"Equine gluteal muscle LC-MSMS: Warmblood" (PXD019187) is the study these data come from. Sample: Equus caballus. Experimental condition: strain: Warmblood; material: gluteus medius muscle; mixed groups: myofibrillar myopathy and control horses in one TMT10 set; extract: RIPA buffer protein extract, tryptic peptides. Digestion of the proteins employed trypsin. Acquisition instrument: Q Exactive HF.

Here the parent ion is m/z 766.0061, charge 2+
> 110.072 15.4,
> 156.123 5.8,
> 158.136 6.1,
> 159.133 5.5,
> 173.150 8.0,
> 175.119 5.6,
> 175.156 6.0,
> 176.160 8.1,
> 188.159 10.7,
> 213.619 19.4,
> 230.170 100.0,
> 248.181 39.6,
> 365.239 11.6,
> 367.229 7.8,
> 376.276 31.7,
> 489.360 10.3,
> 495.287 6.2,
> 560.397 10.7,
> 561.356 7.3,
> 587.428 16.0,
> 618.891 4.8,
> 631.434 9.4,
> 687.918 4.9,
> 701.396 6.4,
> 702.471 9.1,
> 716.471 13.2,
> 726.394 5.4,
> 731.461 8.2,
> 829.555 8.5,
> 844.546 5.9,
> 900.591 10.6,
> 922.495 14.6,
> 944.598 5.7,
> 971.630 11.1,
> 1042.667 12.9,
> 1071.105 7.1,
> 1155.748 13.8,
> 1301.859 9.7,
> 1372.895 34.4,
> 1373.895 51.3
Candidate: [TMT6plex]-K[TMT6plex]ELAAALK[TMT6plex] 99%
Formula: C62[13C]12H130N13[15N]3O17
Explained intensity: 45%
Bond coverage: 7 of 7
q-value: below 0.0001
Observed mass: 1529.998 Da
Residues whose order the peaks leave open: none
Fragment annotation: 230.170 cleaved tag, 376.276 y1, 489.360 y2, 560.397 y3, 587.428 b1, 631.434 y4, 702.471 y5, 716.471 b2, 829.555 b3, 900.591 b4, 944.598 y7, 971.630 b5, 1042.667 b6, 1155.748 b7